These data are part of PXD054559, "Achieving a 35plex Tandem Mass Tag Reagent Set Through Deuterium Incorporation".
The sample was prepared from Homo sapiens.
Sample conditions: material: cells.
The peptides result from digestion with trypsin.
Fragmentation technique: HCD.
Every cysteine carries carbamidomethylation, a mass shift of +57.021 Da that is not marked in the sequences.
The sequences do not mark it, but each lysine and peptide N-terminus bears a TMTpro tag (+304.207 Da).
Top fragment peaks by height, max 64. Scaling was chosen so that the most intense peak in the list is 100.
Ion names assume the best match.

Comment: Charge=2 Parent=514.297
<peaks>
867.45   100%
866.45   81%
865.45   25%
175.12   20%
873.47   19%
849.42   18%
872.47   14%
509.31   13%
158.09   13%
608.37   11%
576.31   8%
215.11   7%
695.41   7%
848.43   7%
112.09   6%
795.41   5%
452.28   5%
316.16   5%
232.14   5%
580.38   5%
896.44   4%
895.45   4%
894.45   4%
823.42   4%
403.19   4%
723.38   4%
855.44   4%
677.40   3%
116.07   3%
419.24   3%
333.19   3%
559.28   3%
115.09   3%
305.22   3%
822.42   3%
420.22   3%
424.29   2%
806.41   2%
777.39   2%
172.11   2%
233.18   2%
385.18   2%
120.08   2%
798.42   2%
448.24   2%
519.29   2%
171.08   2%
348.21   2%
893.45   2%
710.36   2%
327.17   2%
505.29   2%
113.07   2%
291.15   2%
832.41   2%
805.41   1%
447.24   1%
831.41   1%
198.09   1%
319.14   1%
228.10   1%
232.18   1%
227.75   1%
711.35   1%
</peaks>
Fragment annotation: 175.12 [y1 +R], 232.14 [y2 +G], 333.19 [y3 +T], 420.22 [y4 +S], 519.29 [y5 +V], 576.31 [y6 +G], 452.28 [b1 +F], 509.31 [b2 +G], 608.37 [b3 +V], 695.41 [b4 +S], 158.09 [y1-NH3], 215.11 [y2-NH3], 316.16 [y3-NH3], 403.19 [y4-NH3], 559.28 [y6-NH3], 677.40 [b4-H2O], 424.29 [a1], 580.38 [a3], 505.29 [precursor-H2O^2], 112.09 [immonium R-NH3], 120.08 [immonium F], 305.22 [intact tag]
Ranking:
1. FGVSTGR (prob. 99%)
Modified residues: only the fixed ones | Elemental formula: C39[13C]7H75N11[15N]2O13 | Calculated monoisotopic mass: 1026.5783 Da | Cleavages seen: 6 of 6 | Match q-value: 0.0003 | Organism: Homo sapiens